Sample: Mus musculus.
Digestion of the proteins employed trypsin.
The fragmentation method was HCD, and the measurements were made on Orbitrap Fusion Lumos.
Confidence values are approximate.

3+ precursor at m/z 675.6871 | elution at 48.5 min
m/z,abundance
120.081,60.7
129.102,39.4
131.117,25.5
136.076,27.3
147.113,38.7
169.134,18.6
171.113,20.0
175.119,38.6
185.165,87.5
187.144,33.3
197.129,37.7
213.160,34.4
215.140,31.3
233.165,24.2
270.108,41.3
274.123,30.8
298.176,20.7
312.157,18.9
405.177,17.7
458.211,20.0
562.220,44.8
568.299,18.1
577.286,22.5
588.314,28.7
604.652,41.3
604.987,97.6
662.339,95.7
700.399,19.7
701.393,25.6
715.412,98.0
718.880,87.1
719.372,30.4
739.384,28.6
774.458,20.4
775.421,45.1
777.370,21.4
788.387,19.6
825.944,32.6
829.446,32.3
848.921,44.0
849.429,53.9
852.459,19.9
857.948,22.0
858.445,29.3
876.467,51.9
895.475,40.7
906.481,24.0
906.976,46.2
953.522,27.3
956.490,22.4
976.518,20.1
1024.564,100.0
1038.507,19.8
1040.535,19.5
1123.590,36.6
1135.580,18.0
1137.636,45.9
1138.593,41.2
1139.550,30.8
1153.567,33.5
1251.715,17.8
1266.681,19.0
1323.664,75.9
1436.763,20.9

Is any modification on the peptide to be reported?
Yes. Reportable: carbamidomethylation on C2 and carbamidomethylation on H11.

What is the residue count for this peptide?
Length: 17 residues.

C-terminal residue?
It is arginine (R).

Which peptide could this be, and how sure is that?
{"IC[Carbamidomethyl]TTLIGLEEH[Carbamidomethyl]LNALDR": "good"}

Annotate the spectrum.
175.119 is y1, 274.123 is b2, 458.211 is b4-18, 577.286 is y9^2, 588.314 is y5, 662.339 is y11^2, 701.393 is y6, 718.880 is y12^2, 719.372 is b12^2, 775.421 is y13^2, 825.944 is y14^2, 876.467 is y15^2, 895.475 is y7, 956.490 is y16^2, 1153.567 is y9, 1323.664 is y11, 1436.763 is y12

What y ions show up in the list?
y1, y5, y6, y7, y9, y11, y12, y13, y14, y15 and y16.

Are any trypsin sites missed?
Missed cleavages: none.

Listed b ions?
b2 and b12.

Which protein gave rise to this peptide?
Triokinase/FMN cyclase (Tkfc, Q8VC30), residues 381 to 397.